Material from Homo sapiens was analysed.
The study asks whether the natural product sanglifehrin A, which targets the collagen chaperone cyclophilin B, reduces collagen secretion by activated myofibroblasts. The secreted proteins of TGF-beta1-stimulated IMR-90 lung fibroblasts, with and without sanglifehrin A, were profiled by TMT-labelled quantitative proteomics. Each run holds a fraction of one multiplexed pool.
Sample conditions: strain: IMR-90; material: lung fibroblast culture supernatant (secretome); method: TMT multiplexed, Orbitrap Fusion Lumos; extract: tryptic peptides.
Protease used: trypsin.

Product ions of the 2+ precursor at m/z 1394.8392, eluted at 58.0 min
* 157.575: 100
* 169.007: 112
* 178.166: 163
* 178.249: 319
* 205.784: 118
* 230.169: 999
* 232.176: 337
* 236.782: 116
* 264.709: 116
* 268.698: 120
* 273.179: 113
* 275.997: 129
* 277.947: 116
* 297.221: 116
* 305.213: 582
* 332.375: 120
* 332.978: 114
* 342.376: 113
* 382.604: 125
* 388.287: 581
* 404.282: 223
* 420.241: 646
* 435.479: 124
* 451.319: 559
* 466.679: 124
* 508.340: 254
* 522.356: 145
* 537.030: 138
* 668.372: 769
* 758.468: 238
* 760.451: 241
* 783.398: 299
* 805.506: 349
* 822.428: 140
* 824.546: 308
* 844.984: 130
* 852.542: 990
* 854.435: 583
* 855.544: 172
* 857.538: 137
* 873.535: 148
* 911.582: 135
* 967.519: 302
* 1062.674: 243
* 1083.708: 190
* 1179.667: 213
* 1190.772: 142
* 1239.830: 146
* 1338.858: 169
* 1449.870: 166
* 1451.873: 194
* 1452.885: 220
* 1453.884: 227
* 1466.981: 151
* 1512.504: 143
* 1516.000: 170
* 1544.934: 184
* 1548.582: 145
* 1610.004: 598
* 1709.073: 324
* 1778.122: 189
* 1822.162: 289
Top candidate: [TMTpro]-DK[TMTpro]PLK[TMTpro]DVIIADC[Carbamidomethyl]GK[TMTpro]
Confidence: very strong, 99%
PTMs: a TMTpro tag on the N-terminus, a TMTpro tag on K2, a TMTpro tag on K5, carbamidomethylation on C12 and a TMTpro tag on K14 | Precursor error: -1.3 ppm | Bond coverage: 11 of 13 | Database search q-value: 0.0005 | Observed mass: 2787.664 Da | Order not fixed by the main ion series: P3-L4, K5-D6
Fragment matches:
* 157.575: 100 none
* 169.007: 112 none
* 178.166: 163 none
* 178.249: 319 none
* 205.784: 118 none
* 230.169: 999 none
* 232.176: 337 none
* 236.782: 116 none
* 264.709: 116 none
* 268.698: 120 none
* 273.179: 113 none
* 275.997: 129 none
* 277.947: 116 none
* 297.221: 116 none
* 305.213: 582 cleaved tag
* 332.375: 120 none
* 332.978: 114 none
* 342.376: 113 none
* 382.604: 125 none
* 388.287: 581 none
* 404.282: 223 none
* 420.241: 646 b1
* 435.479: 124 none
* 451.319: 559 y1
* 466.679: 124 none
* 508.340: 254 y2
* 522.356: 145 none
* 537.030: 138 none
* 668.372: 769 y3
* 758.468: 238 internal PLK[TMTpro]D
* 760.451: 241 none
* 783.398: 299 y4
* 805.506: 349 none
* 822.428: 140 none
* 824.546: 308 a2
* 844.984: 130 none
* 852.542: 990 b2
* 854.435: 583 y5
* 855.544: 172 none
* 857.538: 137 internal PLK[TMTpro]DV
* 873.535: 148 none
* 911.582: 135 b8++
* 967.519: 302 y6
* 1062.674: 243 b4
* 1083.708: 190 none
* 1179.667: 213 y8
* 1190.772: 142 none
* 1239.830: 146 none
* 1338.858: 169 none
* 1449.870: 166 none
* 1451.873: 194 none
* 1452.885: 220 none
* 1453.884: 227 none
* 1466.981: 151 none
* 1512.504: 143 none
* 1516.000: 170 none
* 1544.934: 184 none
* 1548.582: 145 none
* 1610.004: 598 b6
* 1709.073: 324 b7
* 1778.122: 189 none
* 1822.162: 289 b8